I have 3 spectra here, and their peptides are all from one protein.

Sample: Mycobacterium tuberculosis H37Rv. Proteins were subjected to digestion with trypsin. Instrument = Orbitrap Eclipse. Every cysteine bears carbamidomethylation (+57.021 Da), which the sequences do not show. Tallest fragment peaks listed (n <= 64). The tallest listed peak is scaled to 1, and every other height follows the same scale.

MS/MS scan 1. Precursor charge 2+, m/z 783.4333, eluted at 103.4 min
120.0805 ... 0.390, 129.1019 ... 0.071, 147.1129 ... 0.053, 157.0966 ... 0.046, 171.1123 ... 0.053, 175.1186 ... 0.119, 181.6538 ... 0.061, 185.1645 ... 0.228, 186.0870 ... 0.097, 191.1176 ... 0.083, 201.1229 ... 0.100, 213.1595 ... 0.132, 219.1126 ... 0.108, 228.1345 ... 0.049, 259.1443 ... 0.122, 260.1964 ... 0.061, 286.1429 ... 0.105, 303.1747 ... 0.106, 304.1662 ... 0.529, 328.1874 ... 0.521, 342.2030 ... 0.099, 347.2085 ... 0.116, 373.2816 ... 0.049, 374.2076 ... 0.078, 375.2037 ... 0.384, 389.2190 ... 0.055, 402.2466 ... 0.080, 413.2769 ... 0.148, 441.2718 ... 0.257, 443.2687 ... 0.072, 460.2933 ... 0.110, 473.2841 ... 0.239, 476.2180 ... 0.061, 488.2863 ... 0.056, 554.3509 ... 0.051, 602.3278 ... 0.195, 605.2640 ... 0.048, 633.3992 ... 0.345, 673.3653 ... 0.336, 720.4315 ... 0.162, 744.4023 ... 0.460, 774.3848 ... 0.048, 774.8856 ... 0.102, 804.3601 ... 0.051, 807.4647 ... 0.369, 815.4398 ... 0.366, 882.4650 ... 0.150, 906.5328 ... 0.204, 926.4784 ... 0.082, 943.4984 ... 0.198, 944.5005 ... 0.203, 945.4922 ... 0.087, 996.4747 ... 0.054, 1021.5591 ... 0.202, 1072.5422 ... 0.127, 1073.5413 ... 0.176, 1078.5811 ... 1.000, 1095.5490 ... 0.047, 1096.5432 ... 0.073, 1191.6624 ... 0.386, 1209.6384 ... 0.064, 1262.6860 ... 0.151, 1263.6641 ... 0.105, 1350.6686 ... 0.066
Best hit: GVFALGDVSSPYLLK
Match confidence: 0.99
Marked peaks:
120.0805 ... 0.390 [F immonium], 129.1019 ... 0.071 [a2+], 147.1129 ... 0.053 [y1+], 157.0966 ... 0.046 [b2+], 171.1123 ... 0.053 [internal-LG], 175.1186 ... 0.119 [?], 181.6538 ... 0.061 [?], 185.1645 ... 0.228 [?], 186.0870 ... 0.097 [?], 191.1176 ... 0.083 [internal-FA-CO], 201.1229 ... 0.100 [?], 213.1595 ... 0.132 [?], 219.1126 ... 0.108 [internal-FA], 228.1345 ... 0.049 [?], 259.1443 ... 0.122 [?], 260.1964 ... 0.061 [y2+], 286.1429 ... 0.105 [internal-LGD], 303.1747 ... 0.106 [?], 304.1662 ... 0.529 [b3+], 328.1874 ... 0.521 [?], 342.2030 ... 0.099 [?], 347.2085 ... 0.116 [a4+], 373.2816 ... 0.049 [y3+], 374.2076 ... 0.078 [internal-PYL], 375.2037 ... 0.384 [b4+], 389.2190 ... 0.055 [internal-FALG], 402.2466 ... 0.080 [?], 413.2769 ... 0.148 [?], 441.2718 ... 0.257 [?], 443.2687 ... 0.072 [?], 460.2933 ... 0.110 [a5+], 473.2841 ... 0.239 [?], 476.2180 ... 0.061 [?], 488.2863 ... 0.056 [b5+], 554.3509 ... 0.051 [?], 602.3278 ... 0.195 [?], 605.2640 ... 0.048 [?], 633.3992 ... 0.345 [y5+], 673.3653 ... 0.336 [?], 720.4315 ... 0.162 [y6+], 744.4023 ... 0.460 [?], 774.3848 ... 0.048 [?], 774.8856 ... 0.102 [?], 804.3601 ... 0.051 [?], 807.4647 ... 0.369 [y7+], 815.4398 ... 0.366 [?], 882.4650 ... 0.150 [?], 906.5328 ... 0.204 [y8+], 926.4784 ... 0.082 [?], 943.4984 ... 0.198 [?], 944.5005 ... 0.203 [?], 945.4922 ... 0.087 [?], 996.4747 ... 0.054 [?], 1021.5591 ... 0.202 [y9+], 1072.5422 ... 0.127 [?], 1073.5413 ... 0.176 [?], 1078.5811 ... 1.000 [y10+], 1095.5490 ... 0.047 [?], 1096.5432 ... 0.073 [?], 1191.6624 ... 0.386 [y11+], 1209.6384 ... 0.064 [?], 1262.6860 ... 0.151 [?], 1263.6641 ... 0.105 [?], 1350.6686 ... 0.066 [?]

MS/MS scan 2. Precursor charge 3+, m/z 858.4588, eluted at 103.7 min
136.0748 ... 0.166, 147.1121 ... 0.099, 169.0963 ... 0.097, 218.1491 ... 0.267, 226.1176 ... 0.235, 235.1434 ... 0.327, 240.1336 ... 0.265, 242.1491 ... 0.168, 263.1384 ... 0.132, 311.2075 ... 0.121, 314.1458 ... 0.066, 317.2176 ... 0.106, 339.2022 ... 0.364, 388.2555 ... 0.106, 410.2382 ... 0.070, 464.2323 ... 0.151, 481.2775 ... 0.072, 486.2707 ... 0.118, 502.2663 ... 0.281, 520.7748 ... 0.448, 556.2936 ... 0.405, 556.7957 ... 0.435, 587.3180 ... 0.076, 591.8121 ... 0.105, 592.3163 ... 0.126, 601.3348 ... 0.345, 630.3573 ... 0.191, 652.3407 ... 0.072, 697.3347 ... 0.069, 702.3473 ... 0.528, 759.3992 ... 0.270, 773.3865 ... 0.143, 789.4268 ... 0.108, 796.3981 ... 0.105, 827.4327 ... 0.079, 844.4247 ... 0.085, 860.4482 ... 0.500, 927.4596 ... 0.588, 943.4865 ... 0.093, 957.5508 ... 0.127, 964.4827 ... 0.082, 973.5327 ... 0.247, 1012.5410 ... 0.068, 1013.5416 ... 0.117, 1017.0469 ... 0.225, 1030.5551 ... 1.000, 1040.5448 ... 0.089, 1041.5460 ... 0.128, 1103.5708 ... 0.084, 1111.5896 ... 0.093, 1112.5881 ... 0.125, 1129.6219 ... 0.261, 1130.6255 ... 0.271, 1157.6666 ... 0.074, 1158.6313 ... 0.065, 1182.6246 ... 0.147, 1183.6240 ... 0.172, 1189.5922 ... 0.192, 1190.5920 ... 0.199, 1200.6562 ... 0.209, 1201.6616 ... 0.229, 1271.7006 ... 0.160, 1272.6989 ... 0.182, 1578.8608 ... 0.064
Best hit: YVPAAVFTDPQIAAVGLTENQAVAK
Match confidence: 0.99
Marked peaks:
136.0748 ... 0.166 [Y immonium], 147.1121 ... 0.099 [y1+], 169.0963 ... 0.097 [internal-PA], 218.1491 ... 0.267 [y2+], 226.1176 ... 0.235 [internal-PQ], 235.1434 ... 0.327 [a2+], 240.1336 ... 0.265 [internal-PAA], 242.1491 ... 0.168 [internal-QI], 263.1384 ... 0.132 [b2+], 311.2075 ... 0.121 [?], 314.1458 ... 0.066 [internal-NQA], 317.2176 ... 0.106 [y3+], 339.2022 ... 0.364 [internal-PQI], 388.2555 ... 0.106 [y4+], 410.2382 ... 0.070 [internal-PQIA], 464.2323 ... 0.151 [?], 481.2775 ... 0.072 [internal-PQIAA], 486.2707 ... 0.118 [internal-PAAVF], 502.2663 ... 0.281 [b5+], 520.7748 ... 0.448 [?], 556.2936 ... 0.405 [?], 556.7957 ... 0.435 [y11-NH3++], 587.3180 ... 0.076 [internal-PAAVFT], 591.8121 ... 0.105 [?], 592.3163 ... 0.126 [y12-NH3++], 601.3348 ... 0.345 [b6+], 630.3573 ... 0.191 [y6+], 652.3407 ... 0.072 [?], 697.3347 ... 0.069 [?], 702.3473 ... 0.528 [?], 759.3992 ... 0.270 [y7+], 773.3865 ... 0.143 [?], 789.4268 ... 0.108 [?], 796.3981 ... 0.105 [?], 827.4327 ... 0.079 [?], 844.4247 ... 0.085 [?], 860.4482 ... 0.500 [y8+], 927.4596 ... 0.588 [?], 943.4865 ... 0.093 [?], 957.5508 ... 0.127 [?], 964.4827 ... 0.082 [b9+], 973.5327 ... 0.247 [y9+], 1012.5410 ... 0.068 [y10-H2O+], 1013.5416 ... 0.117 [?], 1017.0469 ... 0.225 [?], 1030.5551 ... 1.000 [y10+], 1040.5448 ... 0.089 [?], 1041.5460 ... 0.128 [?], 1103.5708 ... 0.084 [?], 1111.5896 ... 0.093 [?], 1112.5881 ... 0.125 [y11-NH3+], 1129.6219 ... 0.261 [y11+], 1130.6255 ... 0.271 [y11+ M+1], 1157.6666 ... 0.074 [?], 1158.6313 ... 0.065 [?], 1182.6246 ... 0.147 [?], 1183.6240 ... 0.172 [y12-NH3+], 1189.5922 ... 0.192 [b11+], 1190.5920 ... 0.199 [b11+ M+1], 1200.6562 ... 0.209 [y12+], 1201.6616 ... 0.229 [y12+ M+1], 1271.7006 ... 0.160 [y13+], 1272.6989 ... 0.182 [y13+ M+1], 1578.8608 ... 0.064 [?]

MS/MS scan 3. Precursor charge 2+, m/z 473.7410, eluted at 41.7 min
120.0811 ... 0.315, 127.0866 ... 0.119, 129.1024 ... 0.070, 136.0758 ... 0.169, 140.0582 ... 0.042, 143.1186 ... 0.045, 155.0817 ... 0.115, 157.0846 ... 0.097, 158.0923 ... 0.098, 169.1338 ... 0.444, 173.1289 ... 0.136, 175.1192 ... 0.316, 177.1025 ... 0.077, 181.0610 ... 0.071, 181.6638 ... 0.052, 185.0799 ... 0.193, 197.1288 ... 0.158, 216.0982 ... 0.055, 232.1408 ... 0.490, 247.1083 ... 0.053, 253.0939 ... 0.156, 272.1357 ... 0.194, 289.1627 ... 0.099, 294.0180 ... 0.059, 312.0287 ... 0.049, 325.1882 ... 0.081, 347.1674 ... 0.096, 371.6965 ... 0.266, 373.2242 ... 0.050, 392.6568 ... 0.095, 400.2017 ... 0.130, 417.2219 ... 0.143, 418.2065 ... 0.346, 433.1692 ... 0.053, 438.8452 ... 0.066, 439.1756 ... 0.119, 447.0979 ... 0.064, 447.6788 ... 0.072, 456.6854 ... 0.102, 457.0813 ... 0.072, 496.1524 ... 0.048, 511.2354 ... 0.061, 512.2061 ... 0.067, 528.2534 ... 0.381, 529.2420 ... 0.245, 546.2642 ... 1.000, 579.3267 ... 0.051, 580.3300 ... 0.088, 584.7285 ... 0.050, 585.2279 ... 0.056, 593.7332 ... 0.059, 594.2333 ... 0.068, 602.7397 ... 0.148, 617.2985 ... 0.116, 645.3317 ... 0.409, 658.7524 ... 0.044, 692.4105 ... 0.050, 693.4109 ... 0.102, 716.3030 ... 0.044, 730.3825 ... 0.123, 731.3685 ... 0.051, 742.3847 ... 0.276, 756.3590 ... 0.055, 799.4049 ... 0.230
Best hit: FGPVQADGR
Match confidence: 0.99
Marked peaks:
120.0811 ... 0.315 [F immonium], 127.0866 ... 0.119 [internal-GP-CO], 129.1024 ... 0.070 [?], 136.0758 ... 0.169 [?], 140.0582 ... 0.042 [?], 143.1186 ... 0.045 [?], 155.0817 ... 0.115 [internal-GP], 157.0846 ... 0.097 [?], 158.0923 ... 0.098 [y1-NH3+], 169.1338 ... 0.444 [internal-PV-CO], 173.1289 ... 0.136 [?], 175.1192 ... 0.316 [y1+], 177.1025 ... 0.077 [a2+], 181.0610 ... 0.071 [?], 181.6638 ... 0.052 [?], 185.0799 ... 0.193 [?], 197.1288 ... 0.158 [internal-PV], 216.0982 ... 0.055 [?], 232.1408 ... 0.490 [y2+], 247.1083 ... 0.053 [?], 253.0939 ... 0.156 [?], 272.1357 ... 0.194 [?], 289.1627 ... 0.099 [?], 294.0180 ... 0.059 [?], 312.0287 ... 0.049 [?], 325.1882 ... 0.081 [internal-PVQ], 347.1674 ... 0.096 [y3+], 371.6965 ... 0.266 [y7++], 373.2242 ... 0.050 [?], 392.6568 ... 0.095 [?], 400.2017 ... 0.130 [?], 417.2219 ... 0.143 [?], 418.2065 ... 0.346 [y4+], 433.1692 ... 0.053 [?], 438.8452 ... 0.066 [?], 439.1756 ... 0.119 [?], 447.0979 ... 0.064 [?], 447.6788 ... 0.072 [?], 456.6854 ... 0.102 [?], 457.0813 ... 0.072 [?], 496.1524 ... 0.048 [?], 511.2354 ... 0.061 [?], 512.2061 ... 0.067 [?], 528.2534 ... 0.381 [y5-H2O+], 529.2420 ... 0.245 [y5-NH3+], 546.2642 ... 1.000 [y5+], 579.3267 ... 0.051 [?], 580.3300 ... 0.088 [?], 584.7285 ... 0.050 [?], 585.2279 ... 0.056 [?], 593.7332 ... 0.059 [?], 594.2333 ... 0.068 [?], 602.7397 ... 0.148 [?], 617.2985 ... 0.116 [?], 645.3317 ... 0.409 [y6+], 658.7524 ... 0.044 [?], 692.4105 ... 0.050 [?], 693.4109 ... 0.102 [?], 716.3030 ... 0.044 [?], 730.3825 ... 0.123 [?], 731.3685 ... 0.051 [?], 742.3847 ... 0.276 [y7+], 756.3590 ... 0.055 [?], 799.4049 ... 0.230 [y8+]

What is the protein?
Mycothione reductase (mtr, P9WHH3).

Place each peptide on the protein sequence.
FGPVQADGR (114-122), GVFALGDVSSPYLLK (299-313), YVPAAVFTDPQIAAVGLTENQAVAK (344-368).

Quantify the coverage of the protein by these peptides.
Sequence coverage: 49/459 residues, 11%.